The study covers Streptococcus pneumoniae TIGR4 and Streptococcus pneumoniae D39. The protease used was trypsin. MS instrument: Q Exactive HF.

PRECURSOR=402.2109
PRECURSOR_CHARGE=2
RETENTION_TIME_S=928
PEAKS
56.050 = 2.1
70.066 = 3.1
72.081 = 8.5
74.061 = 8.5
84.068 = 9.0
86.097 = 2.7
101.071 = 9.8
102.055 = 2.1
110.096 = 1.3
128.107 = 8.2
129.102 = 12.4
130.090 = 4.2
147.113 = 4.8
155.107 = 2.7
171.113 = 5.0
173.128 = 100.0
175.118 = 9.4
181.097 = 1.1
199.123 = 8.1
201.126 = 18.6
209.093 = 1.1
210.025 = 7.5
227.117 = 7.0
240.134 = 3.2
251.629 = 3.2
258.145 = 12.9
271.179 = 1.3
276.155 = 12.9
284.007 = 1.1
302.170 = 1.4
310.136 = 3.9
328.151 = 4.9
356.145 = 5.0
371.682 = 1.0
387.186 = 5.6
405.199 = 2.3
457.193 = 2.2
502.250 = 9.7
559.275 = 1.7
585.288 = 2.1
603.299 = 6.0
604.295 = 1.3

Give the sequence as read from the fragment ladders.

The precursor, m/z 402.2109 with charge state 2+, has neutral mass 802.407 Da.

Reading the y ions from the C-terminus, with water plus a proton (19.018) as the start:
y1 147.113: +128.095 = K
y2 276.155: +129.042 = E
y3 405.199: +129.044 = E
y4 502.250: +97.051 = P
y5 603.299: +101.049 = T
The gap from the last y ion to the whole peptide (MH+) is 200.12, which corresponds to possibly L/I + S, or T + V (order not shown)

b series, read from the N-terminus, starting from a proton (1.007):
b2 201.126: +200.119 = possibly L/I + S, or T + V (order not shown)
b3 302.170: +101.044 = T

Combined: <200.119>TPEEK. These steps give only the mass of each gap.

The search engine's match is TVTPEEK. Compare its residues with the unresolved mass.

200.119 Da is TV, whose residues add up to 200.116.
Peptide mass: 802.407 Da (calculated).

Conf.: firm
Fragment matches: 70.066 [P immonium]; 72.081 [V immonium]; 74.061 [a1]; 102.055 [E immonium]; 129.102 [y1-18]; 147.113 [y1]; 173.128 [a2]; 201.126 [b2]; 251.629 [y4^2]; 258.145 [y2-18]; 276.155 [y2]; 302.170 [b3]; 328.151 [TPE internal]; 356.145 [PEE internal]; 387.186 [y3-18]; 405.199 [y3]; 457.193 [TPEE internal]; 502.250 [y4]; 585.288 [y5-18]; 603.299 [y5]